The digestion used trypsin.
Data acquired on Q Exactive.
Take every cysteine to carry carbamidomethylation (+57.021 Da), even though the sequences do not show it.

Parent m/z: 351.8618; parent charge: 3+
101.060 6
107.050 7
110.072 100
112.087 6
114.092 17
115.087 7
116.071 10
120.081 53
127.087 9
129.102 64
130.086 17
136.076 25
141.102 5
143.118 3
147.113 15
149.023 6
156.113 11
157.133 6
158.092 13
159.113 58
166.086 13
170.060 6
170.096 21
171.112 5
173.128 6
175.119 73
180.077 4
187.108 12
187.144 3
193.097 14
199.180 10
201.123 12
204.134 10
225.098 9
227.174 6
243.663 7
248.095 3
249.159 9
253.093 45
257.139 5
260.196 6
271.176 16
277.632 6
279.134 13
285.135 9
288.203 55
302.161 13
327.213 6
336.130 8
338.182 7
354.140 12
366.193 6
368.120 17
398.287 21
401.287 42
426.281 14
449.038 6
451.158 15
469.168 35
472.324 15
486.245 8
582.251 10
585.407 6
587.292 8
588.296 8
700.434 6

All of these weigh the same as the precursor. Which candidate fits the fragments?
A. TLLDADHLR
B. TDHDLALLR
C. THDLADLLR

B
Matching b and y ions: 2 for A, 9 for B and 5 for C.

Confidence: 99%
Identified fragments: 175.12 (y1), 288.20 (y2), 401.29 (y3), 472.32 (y4), 585.41 (y5), 700.43 (y6), 354.14 (b3), 469.17 (b4), 582.25 (b5), 158.09 (y1-NH3), 271.18 (y2-NH3), 336.13 (b3-H2O), 451.16 (b4-H2O), 368.12 (internal DHD), 110.07 (Imm-H), 112.09 (Imm-R-NH3)